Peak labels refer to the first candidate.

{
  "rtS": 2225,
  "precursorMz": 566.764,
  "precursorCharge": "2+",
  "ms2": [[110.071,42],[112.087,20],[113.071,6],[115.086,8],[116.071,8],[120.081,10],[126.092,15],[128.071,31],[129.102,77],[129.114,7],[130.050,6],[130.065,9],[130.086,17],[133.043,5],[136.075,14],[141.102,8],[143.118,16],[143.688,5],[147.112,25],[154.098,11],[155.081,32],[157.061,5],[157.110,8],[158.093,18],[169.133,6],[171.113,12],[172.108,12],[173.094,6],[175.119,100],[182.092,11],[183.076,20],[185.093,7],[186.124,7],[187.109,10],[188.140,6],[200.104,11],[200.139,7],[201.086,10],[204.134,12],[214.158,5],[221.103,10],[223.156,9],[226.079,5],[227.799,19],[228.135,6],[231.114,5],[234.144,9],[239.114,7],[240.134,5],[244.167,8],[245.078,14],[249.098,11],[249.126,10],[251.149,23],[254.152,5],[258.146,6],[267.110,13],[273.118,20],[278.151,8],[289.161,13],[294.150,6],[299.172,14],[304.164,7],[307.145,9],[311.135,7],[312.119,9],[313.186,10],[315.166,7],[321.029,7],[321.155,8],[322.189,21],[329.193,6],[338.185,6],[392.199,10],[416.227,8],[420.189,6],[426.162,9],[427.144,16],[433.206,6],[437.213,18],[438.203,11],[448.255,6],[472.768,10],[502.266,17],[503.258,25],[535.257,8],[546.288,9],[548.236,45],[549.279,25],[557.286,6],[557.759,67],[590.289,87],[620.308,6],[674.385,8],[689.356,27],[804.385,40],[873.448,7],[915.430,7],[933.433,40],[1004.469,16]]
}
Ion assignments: 175.119 y1 +R; 329.193 y3 +GP; 416.227 y4 +S; 503.258 y5 +S; 590.289 y6 +S; 689.356 y7 +V; 804.385 y8 +D; 933.433 y9 +E; 1004.469 y10 +A; 200.104 b2 +QA; 157.110 y1-18; 158.093 y1-17; 915.430 y9-18; 182.092 b2-18; 183.076 b2-17; 311.135 b3-18; 312.119 b3-17; 426.162 b4-18; 427.144 b4-17; 172.108 a2; 557.759 precursor-18^2; 112.087 imm. R-17; 129.114 imm. R
Match: QAEDVSSSGPR (99%)
Calculated monoisotopic mass: 1131.5156 Da
Matched intensity: 38%
Residues whose order the peaks leave open: G9-P10

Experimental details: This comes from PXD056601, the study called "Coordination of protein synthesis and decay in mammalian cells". Organism: Mus musculus. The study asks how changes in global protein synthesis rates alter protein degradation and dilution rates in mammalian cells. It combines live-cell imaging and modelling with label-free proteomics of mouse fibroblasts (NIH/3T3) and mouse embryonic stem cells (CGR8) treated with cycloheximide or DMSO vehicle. The digestion used trypsin. The mass spectrometer used was Orbitrap Exploris 480, with HCD as the fragmentation method.